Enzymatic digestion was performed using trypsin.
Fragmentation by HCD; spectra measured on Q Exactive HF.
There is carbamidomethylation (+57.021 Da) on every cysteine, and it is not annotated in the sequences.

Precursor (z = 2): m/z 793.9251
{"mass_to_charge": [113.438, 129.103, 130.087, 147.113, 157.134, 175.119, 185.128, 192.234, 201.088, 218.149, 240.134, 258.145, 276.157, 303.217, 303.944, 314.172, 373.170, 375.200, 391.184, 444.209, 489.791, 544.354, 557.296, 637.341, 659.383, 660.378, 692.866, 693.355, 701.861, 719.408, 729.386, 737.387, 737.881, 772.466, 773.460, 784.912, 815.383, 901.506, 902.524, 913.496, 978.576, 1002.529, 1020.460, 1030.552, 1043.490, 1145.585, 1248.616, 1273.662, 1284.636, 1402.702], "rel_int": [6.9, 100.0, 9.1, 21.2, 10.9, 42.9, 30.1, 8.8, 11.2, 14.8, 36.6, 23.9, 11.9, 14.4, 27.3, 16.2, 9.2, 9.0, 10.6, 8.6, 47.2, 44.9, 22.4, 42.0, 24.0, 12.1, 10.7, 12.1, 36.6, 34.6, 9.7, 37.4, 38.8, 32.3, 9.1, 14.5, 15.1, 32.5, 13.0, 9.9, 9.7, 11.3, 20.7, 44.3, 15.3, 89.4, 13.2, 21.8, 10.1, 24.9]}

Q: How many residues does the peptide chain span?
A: 13 residues long.

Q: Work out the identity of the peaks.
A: 175.12 [y1] | 303.22 [y2] | 544.35 [y4] | 659.38 [y5] | 772.47 [y6] | 901.51 [y7] | 1030.55 [y8] | 1145.59 [y9] | 1273.66 [y10] | 637.34 [y10++] | 1402.70 [y11] | 701.86 [y11++] | 737.39 [y12++] | 185.13 [b2] | 314.17 [b3] | 557.30 [b5] | 815.38 [b7] | 1043.49 [b9] | 1284.64 [b11] | 692.87 [y11-H2O++] | 693.36 [y11-NH3++] | 157.13 [a2] | 784.91 [precursor-H2O++] | 201.09 [AE internal] | 240.13 [EK-H2O internal] | 258.15 [EK internal] | 373.17 [EKD internal] | 444.21 [AEKD internal]

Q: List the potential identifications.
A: IAEKDEEIDQLKR
Reliability: 99%
Next best: none

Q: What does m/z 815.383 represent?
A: The ion at m/z 815.383 is b7, corresponding to the first 7 residues (IAEKDEE), charge 1+.

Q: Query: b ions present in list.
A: b2, b3, b5, b7, b9 and b11.